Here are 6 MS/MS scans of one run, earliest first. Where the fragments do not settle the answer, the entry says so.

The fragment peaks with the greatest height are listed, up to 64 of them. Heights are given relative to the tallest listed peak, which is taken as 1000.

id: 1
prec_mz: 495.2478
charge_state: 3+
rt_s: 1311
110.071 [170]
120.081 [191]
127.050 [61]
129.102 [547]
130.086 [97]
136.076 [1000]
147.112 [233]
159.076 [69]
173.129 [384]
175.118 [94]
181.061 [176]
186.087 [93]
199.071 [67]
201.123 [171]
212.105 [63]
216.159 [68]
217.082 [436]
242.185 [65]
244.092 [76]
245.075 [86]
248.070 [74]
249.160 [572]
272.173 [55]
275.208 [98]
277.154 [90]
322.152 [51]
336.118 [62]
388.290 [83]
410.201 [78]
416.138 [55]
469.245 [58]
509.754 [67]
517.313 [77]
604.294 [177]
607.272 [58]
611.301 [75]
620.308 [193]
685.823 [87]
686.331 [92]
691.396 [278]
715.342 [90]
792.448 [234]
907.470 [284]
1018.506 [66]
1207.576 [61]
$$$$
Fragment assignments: 147.112 = y1, 275.208 = y2, 388.290 = y3, 691.396 = y6, 792.448 = y7, 907.470 = y8, 1207.576 = y11, 604.294 = y11++, 685.823 = y12++, 277.154 = b2, 129.102 = y1-H2O, 130.086 = y1-NH3, 1018.506 = y9-NH3, 509.754 = y9-NH3++, 249.160 = a2, 199.071 = internal DT-H2O, 217.082 = internal DT, 242.185 = internal LK, 244.092 = internal N[Deamidated]Q, 336.118 = internal YGN[Deamidated], 416.138 = internal GN[Deamidated]QD, 136.076 = Imm-Y
ID: IYGN[Deamidated]QDTSSQ[Deamidated]LKK, uncertain, 55%; or IYGNQ[Deamidated]DTSSQ[Deamidated]LKK, uncertain, 40%
These differ only in where the modification sits.
Protein's organism: Homo sapiens

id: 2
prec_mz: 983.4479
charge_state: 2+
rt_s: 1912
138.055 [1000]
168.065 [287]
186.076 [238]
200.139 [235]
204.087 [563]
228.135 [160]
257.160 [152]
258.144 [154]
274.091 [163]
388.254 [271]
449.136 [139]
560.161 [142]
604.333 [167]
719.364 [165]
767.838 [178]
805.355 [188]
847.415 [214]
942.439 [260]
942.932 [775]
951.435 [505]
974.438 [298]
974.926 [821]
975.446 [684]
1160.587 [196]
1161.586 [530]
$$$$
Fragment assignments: 388.254 = y3, 604.333 = y5, 719.364 = y6, 847.415 = y7, 1161.586 = y9, 805.355 = y13++, 228.135 = b2, 257.160 = y2-H2O, 258.144 = y2-NH3, 767.838 = y12-H2O++, 200.139 = a2, 974.438 = prec-H2O++, 974.926 = prec-NH3++, 449.136 = internal GM[Oxidation]ED
ID: QVEGM[Oxidation]EDWKQDSQ[Deamidated]LQK, probable, 85%
PTMs: oxidation on M5 and deamidation on Q13
Chemical formula: C82H128N22O32S
Monoisotopic mass: 1964.8786 Da
Mass error: +1.4 ppm
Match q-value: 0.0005
Protein's organism: Homo sapiens

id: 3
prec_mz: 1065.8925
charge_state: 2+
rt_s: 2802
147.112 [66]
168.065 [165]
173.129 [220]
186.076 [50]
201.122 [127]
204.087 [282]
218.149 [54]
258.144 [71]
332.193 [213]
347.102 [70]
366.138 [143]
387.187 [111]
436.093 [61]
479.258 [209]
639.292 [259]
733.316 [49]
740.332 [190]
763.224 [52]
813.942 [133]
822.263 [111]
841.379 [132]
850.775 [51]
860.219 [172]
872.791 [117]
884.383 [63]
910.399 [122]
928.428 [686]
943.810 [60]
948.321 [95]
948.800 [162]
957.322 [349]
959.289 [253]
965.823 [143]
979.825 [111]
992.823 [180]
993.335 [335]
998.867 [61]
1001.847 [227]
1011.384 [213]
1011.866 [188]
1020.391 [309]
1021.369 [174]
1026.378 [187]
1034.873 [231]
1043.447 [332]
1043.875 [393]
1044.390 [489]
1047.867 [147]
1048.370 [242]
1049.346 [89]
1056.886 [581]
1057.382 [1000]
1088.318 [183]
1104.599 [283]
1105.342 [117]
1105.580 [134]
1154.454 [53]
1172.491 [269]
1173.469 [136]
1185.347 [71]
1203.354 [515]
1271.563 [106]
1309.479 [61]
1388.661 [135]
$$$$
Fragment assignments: 147.112 = y1, 218.149 = y2, 332.193 = y3, 479.258 = y4, 639.292 = y5, 740.332 = y6, 841.379 = y7, 928.428 = y8, 1043.447 = y9, 1172.491 = y10, 1271.563 = y11, 872.791 = y14++, 965.823 = y16++, 201.122 = b2, 258.144 = b3, 387.187 = b4, 860.219 = b7, 959.289 = b8, 1088.318 = b9, 1203.354 = b10, 910.399 = y8-H2O, 957.322 = y16-NH3++, 1185.347 = b10-H2O, 173.129 = a2, 1056.886 = prec-H2O++, 1057.382 = prec-NH3++, 347.102 = internal GEC[Carbamidomethyl]
ID: SLGEC[Carbamidomethyl]C[Carbamidomethyl]DVEDSTTC[Carbamidomethyl]FNAK with a calcium ion in place of two protons (+37.947 Da) (unlocalised), probable, 90%
Protein's organism: Homo sapiens

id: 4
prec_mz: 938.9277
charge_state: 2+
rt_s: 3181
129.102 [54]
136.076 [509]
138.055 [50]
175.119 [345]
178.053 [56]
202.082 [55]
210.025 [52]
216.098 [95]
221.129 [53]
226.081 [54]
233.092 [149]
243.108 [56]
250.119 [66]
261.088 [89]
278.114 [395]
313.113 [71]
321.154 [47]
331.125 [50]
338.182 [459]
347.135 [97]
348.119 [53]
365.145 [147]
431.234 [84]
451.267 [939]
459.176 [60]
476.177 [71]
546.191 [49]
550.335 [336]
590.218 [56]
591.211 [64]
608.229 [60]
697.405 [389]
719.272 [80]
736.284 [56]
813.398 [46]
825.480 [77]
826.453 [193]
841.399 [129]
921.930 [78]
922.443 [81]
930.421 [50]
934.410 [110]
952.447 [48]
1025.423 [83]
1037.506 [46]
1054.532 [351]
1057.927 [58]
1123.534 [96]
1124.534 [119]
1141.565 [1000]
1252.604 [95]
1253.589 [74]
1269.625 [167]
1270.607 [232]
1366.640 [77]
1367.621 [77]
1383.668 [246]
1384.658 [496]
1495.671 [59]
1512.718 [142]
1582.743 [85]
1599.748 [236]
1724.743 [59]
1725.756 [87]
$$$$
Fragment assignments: 175.119 = y1, 338.182 = y2, 451.267 = y3, 550.335 = y4, 697.405 = y5, 826.453 = y6, 1054.532 = y8, 1141.565 = y9, 1269.625 = y10, 1383.668 = y11, 1512.718 = y12, 1599.748 = y13, 278.114 = b2, 365.145 = b3, 608.229 = b5, 736.284 = b6, 321.154 = y2-NH3, 1037.506 = y8-NH3, 1124.534 = y9-NH3, 1252.604 = y10-NH3, 1366.640 = y11-NH3, 1495.671 = y12-NH3, 261.088 = b2-NH3, 347.135 = b3-H2O, 348.119 = b3-NH3, 476.177 = b4-H2O, 590.218 = b5-H2O, 591.211 = b5-NH3, 250.119 = a2, 930.421 = prec-NH3++, 202.082 = internal NS, 216.098 = internal QS, 243.108 = internal NQ, 313.113 = internal NSQ[Deamidated]-H2O, 331.125 = internal NSQ[Deamidated], 136.076 = Imm-Y
ID: YNSQ[Deamidated]NQSNNQ[Deamidated]FVLYR, favoured, 75%; or YNSQN[Deamidated]QSNNQ[Deamidated]FVLYR, outside chance, 15%; or YNSQNQ[Deamidated]SNNQ[Deamidated]FVLYR, outside chance, 5%
These differ only in where the modification sits.
Protein's organism: Homo sapiens

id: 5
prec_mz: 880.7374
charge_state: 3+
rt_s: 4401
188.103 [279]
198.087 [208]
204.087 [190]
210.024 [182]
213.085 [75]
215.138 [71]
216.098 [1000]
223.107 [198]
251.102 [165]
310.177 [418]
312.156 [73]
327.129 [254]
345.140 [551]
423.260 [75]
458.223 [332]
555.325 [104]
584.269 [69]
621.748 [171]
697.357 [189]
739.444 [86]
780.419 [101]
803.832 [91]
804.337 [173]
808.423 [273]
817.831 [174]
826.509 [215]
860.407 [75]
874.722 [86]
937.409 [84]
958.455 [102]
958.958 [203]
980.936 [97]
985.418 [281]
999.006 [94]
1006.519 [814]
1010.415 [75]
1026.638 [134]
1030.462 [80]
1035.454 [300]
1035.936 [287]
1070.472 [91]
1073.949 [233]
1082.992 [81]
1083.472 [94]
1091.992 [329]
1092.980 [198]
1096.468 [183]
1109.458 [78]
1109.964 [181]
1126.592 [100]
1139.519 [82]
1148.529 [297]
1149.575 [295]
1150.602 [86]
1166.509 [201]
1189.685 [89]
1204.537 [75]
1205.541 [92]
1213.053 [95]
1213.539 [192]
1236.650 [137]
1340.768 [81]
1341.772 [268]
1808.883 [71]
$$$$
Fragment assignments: 310.177 = y2, 423.260 = y3, 780.419 = y7, 1006.519 = y9, 1035.454 = y18++, 1091.992 = y19++, 1148.529 = y20++, 1213.053 = y21++, 216.098 = b2, 345.140 = b3, 458.223 = b4, 1082.992 = y19-H2O++, 1083.472 = y19-NH3++, 1139.519 = y20-H2O++, 1204.537 = y21-NH3++, 198.087 = b2-H2O, 327.129 = b3-H2O, 188.103 = a2, 874.722 = prec-H2O+++, 215.138 = internal LT, 584.269 = internal PEGTQA
ID: NTEILTGSWSDQTYPEGTQAIYK plus a potassium ion in place of a proton (+37.956 Da), site not determined, uncertain, 40%

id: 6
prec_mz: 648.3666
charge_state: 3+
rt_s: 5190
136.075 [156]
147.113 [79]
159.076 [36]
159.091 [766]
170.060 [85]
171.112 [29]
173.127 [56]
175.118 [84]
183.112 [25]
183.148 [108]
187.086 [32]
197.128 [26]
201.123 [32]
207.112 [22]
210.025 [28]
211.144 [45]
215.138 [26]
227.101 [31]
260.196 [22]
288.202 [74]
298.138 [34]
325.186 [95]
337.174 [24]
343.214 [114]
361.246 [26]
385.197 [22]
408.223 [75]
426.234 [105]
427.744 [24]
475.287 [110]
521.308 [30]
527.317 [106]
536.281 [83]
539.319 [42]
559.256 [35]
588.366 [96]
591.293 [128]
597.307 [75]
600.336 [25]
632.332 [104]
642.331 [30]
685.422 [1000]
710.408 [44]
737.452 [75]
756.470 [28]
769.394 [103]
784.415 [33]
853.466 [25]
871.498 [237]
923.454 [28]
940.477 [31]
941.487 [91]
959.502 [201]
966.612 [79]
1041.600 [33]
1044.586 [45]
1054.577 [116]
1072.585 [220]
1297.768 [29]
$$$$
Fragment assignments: 147.113 = y1, 260.196 = y2, 361.246 = y3, 475.287 = y4, 588.366 = y5, 685.422 = y6, 343.214 = y6++, 871.498 = y7, 1041.600 = y9, 521.308 = y9++, 171.112 = b1, 591.293 = b4, 959.502 = b8, 1072.585 = b9, 427.744 = y7-NH3++, 784.415 = b6-NH3, 941.487 = b8-H2O, 1054.577 = b9-H2O, 1044.586 = a9, 159.076 = internal TG, 183.148 = internal PL-CO, 197.128 = internal LT-H2O, 211.144 = internal PL, 215.138 = internal LT, 325.186 = internal PIN, 426.234 = internal PINT, 539.319 = internal PINTL, 159.091 = Imm-W
ID: [Acetyl]-KFIC[Carbamidomethyl]PLTGLWPINTLK, probable, 90%
PTMs: acetylation on the N-terminus and carbamidomethylation on C4
Chemical formula: C93H147N21O22S
Monoisotopic mass: 1942.0750 Da
Mass error: +1.5 ppm
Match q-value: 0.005
Protein's organism: Homo sapiens

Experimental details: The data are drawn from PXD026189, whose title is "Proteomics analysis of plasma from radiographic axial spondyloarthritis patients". Organism(s): Homo sapiens. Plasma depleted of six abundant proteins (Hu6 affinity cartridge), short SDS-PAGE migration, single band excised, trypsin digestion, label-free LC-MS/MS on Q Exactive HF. Sample conditions: material: depleted plasma; treatment: adalimumab; clinical group: axial spondyloarthritis, non-responder. Protein digestion was performed with trypsin. The data come from Q Exactive HF.